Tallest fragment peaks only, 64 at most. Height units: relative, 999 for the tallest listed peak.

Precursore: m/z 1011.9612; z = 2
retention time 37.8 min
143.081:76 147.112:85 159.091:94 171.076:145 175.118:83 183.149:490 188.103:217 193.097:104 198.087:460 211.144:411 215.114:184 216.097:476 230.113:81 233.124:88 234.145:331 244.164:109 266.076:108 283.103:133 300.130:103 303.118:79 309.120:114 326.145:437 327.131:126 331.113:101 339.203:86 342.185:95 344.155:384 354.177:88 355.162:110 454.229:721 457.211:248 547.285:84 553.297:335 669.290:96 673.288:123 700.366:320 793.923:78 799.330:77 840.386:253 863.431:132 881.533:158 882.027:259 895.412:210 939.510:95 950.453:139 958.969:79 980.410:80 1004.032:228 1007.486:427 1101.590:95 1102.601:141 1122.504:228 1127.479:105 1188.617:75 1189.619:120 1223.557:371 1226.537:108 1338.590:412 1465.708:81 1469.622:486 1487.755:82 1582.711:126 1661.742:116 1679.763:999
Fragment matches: none
Peptide matches: none found

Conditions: Protein digestion was performed with trypsin. Which instrument and fragmentation? Q Exactive and HCD.